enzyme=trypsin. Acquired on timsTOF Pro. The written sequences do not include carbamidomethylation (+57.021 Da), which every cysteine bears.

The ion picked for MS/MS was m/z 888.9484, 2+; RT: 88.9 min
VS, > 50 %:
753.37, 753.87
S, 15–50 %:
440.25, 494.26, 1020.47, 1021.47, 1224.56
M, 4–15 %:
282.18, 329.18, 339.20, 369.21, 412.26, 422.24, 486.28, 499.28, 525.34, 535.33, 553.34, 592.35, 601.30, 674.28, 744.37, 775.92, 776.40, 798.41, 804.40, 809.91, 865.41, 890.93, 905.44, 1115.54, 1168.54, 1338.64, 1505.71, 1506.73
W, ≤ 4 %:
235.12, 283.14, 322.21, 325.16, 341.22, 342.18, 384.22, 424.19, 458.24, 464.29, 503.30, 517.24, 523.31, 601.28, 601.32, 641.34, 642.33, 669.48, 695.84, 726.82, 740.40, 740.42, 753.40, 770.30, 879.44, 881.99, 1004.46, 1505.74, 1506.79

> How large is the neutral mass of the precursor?
Take the m/z, subtract 1.00728, multiply what remains by 2, and you get 1775.882 Da.

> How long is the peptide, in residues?
Its length is 16 residues.

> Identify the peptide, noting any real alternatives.
ASLPALGFN[+0.9840]TYFFEAK 0.99

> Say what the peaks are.
m/z 494.26: y(4)
m/z 641.34: y(5) +F
m/z 804.40: y(6) +Y
m/z 905.44: y(7) +T
m/z 1020.47: y(8) +N[+0.9840]
m/z 1224.56: y(10) +GF
m/z 1505.74: y(13) +PAL
m/z 753.37: y(13)²⁺
m/z 809.91: y(14)²⁺ +L
m/z 369.21: b(4)
m/z 440.25: b(5) +A
m/z 553.34: b(6) +L
m/z 329.18: y(3)-H2O
m/z 695.84: y(12)-H2O²⁺
m/z 744.37: y(13)-H2O²⁺
m/z 422.24: b(5)-H2O
m/z 535.33: b(6)-H2O
m/z 592.35: b(7)-H2O
m/z 341.22: a(4)
m/z 412.26: a(5)
m/z 525.34: a(6)
m/z 282.18: internal LPA
m/z 339.20: internal PALG
m/z 486.28: internal PALGF
m/z 601.30: internal PALGFN[+0.9840]
m/z 753.87: y(13)²⁺ M+1

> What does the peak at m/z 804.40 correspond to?
Peak at m/z 804.40, assigned y(6): the last 6 residues (YFFEAK), charge 1+.

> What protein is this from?
Alpha-mannosidase (JYZ213_LOCUS32301, A0A815DT82, Adineta steineri), residues 550 to 565 (shared; other genes: 6).